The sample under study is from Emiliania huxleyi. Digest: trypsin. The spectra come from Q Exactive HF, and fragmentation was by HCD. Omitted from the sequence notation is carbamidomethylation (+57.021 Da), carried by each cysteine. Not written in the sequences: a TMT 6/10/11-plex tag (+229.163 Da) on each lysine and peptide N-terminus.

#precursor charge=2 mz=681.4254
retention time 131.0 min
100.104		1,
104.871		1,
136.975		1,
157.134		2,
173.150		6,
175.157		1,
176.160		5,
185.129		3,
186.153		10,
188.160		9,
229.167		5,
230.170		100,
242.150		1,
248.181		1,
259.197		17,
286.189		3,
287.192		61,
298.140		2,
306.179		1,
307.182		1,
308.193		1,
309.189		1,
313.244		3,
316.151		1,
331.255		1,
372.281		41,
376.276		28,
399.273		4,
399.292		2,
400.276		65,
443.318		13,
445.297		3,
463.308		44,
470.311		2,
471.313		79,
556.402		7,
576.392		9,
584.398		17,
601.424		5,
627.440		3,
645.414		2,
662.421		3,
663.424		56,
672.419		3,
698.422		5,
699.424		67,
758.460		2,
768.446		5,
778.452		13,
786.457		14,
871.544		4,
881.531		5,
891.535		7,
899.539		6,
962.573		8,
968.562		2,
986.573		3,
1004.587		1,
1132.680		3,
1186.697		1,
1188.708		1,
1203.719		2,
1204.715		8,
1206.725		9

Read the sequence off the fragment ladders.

The precursor sits at m/z 681.4254 with charge 2+, so the neutral mass is 1360.836 Da.

y series (read from the C-terminus; start 19.018, water plus a proton):
y1 376.276: +357.258 = K(+229.16)
y2 463.308: +87.032 = S
y3 576.392: +113.084 = L/I
y4 663.424: +87.032 = S
y5 778.452: +115.028 = D
y6 891.535: +113.083 = L/I
y7 962.573: +71.038 = A
Step from the final y ion to the whole peptide (MH+): 399.27 = a gap that could be A + V, or G + L/I, after taking off the terminal +229.16

Stepping through the b ions from the N-terminus, beginning from a proton (1.007):
b1 287.192: +286.185 = G with the terminal +229.16
b2 400.276: +113.084 = L/I
b3 471.313: +71.037 = A
b4 584.398: +113.085 = L/I
b5 699.424: +115.026 = D
b6 786.457: +87.033 = S
b7 899.539: +113.082 = L/I
b8 986.573: +87.034 = S
Interval from the last b ion to the full peptide (MH+ less H2O): 357.26 = K(+229.16)

The peptide that matches is GLAIDSISK, with a calculated mass of 1360.833 Da. The mass differences alone cannot distinguish L from I.

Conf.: 0.99
Assigned peaks:
mz,ion
157.134,internal LA-CO
185.129,internal LA
230.170,whole tag
259.197,a_1
287.192,b_1
298.140,internal IDS-H2O
316.151,internal IDS
372.281,a_2
376.276,y_1
400.276,b_2
443.318,a_3
445.297,y_2-H2O
463.308,y_2
471.313,b_3
556.402,a_4
576.392,y_3
584.398,b_4
645.414,y_4-H2O
663.424,y_4
672.419,precursor-H2O²⁺
699.424,b_5
758.460,a_6
768.446,b_6-H2O
778.452,y_5
786.457,b_6
871.544,a_7
881.531,b_7-H2O
891.535,y_6
899.539,b_7
962.573,y_7
968.562,b_8-H2O
986.573,b_8